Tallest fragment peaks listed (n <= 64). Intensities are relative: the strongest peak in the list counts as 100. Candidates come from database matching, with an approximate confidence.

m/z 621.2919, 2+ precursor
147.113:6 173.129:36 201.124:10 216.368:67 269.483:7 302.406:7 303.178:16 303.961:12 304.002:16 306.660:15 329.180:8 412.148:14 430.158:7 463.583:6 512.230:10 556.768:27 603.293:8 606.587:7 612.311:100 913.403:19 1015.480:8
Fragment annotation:
| m/z | ion |
|---|---|
| 303.178 | y2 +QR |
| 612.311 | y5 +PPD |
| 306.660 | y5++ |
| 913.403 | y8 +GED |
| 201.124 | b2 +TV |
| 329.180 | b3 +Q |
| 512.230 | y9-H2O++ |
| 173.129 | a2 |
| 430.158 | int. QGED |
Top hit: TVQGEDPPDQR
Match confidence: very likely
Modified residues: none; Molecular formula: C50H80N16O21; Precursor error: +0.7 ppm; Matched intensity: 54%; Bond coverage: 4 of 10; Source protein: Calmodulin regulated spectrin associated protein 1 (CAMSAP1, F1MYW2); Position in protein: 556-566; Protein's organism: Bos taurus; Measured neutral mass: 1240.569 Da; Stretches of unproven order: T1-V2, G4-D6, P7-D9, Q10-R11

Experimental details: This sample is of Bos taurus origin. The sample: material: hypothalamic arcuate nucleus. The proteins underwent trypsin digestion. Run on Q Exactive HF, fragmented with HCD.